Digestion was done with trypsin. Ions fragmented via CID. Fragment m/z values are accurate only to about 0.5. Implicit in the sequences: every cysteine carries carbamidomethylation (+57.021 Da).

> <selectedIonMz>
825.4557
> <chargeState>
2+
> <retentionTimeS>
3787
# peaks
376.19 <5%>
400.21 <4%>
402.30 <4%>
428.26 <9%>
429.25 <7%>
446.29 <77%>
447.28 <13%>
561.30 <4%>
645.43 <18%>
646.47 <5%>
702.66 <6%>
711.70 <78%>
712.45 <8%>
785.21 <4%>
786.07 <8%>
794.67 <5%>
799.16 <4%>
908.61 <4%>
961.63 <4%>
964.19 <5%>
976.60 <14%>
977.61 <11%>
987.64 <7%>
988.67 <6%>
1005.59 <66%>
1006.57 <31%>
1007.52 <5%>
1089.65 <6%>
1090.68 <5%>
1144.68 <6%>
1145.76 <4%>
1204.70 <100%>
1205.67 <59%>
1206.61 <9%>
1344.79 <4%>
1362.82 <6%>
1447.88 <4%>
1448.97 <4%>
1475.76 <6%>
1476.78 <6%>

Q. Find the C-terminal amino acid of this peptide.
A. The residue is arginine (R).

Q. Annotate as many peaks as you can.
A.
1204.70 → b10
711.70 → y12++
446.29 → y4
1005.59 → y9
1205.67 → b10 isotope
1006.57 → y9 isotope
645.43 → b5
976.60 → b8
447.28 → y4 isotope
977.61 → b8 isotope
428.26 → y4-H2O
987.64 → y9-H2O
1089.65 → b9
1144.68 → y10-NH3
1362.82 → b12
1475.76 → b13
1476.78 → b13 isotope
646.47 → b5 isotope
1090.68 → b9 isotope
376.19 → b3
402.30 → y7-H2O++
1447.88 → a13
1344.79 → b12-H2O
561.30 → y5
1145.76 → y10-NH3 isotope
908.61 → y8

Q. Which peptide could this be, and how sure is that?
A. VEFLRPSFIDGTIR
ID confidence: confident, 99%

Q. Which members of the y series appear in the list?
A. y4, y5, y8, y9 and y12.